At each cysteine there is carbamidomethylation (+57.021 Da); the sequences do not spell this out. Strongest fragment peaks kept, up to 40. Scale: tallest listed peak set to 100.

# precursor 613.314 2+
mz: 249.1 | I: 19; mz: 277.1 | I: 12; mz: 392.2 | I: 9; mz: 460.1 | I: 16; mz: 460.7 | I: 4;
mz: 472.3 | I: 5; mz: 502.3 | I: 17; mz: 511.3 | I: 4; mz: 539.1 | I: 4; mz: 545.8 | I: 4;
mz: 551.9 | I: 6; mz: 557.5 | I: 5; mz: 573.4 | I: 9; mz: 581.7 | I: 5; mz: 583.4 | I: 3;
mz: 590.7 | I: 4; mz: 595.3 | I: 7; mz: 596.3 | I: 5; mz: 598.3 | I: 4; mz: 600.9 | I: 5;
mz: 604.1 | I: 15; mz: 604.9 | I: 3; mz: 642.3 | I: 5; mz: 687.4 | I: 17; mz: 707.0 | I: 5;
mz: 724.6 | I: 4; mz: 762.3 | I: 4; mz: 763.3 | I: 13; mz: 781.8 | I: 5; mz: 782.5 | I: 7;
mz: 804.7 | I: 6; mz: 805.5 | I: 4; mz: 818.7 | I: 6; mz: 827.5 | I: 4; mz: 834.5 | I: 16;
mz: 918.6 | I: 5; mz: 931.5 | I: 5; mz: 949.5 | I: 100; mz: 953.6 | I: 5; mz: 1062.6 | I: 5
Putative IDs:
1. YIDFNAGNIAK: 0.99
Molecular formula: C56H84N14O17; Theoretical neutral mass: 1224.6139 Da; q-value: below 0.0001; Observed mass: 1224.613 Da; Residues the ladder does not order: G7-K11
Labelled peaks: a(2) = 249.1 | b(2) = 277.1 | b(3) = 392.2 | y(5) = 502.3 | a(4) = 511.3 | b(4) = 539.1 | y(6) = 573.4 | precursor-H2O++ = 604.1 | y(7) = 687.4 | b(7)-H2O = 763.3 | y(8) = 834.5 | y(9)-H2O = 931.5 | y(9) = 949.5 | y(10) = 1062.6

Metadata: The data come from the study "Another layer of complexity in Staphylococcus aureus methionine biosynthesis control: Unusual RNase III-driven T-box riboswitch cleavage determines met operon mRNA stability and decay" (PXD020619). The biological source of the sample is Staphylococcus aureus subsp. aureus str. Newman. Peptides were generated by digestion with trypsin. The data were collected using CID fragmentation. Fragments were measured at unit resolution, so match them within 0.5 m/z.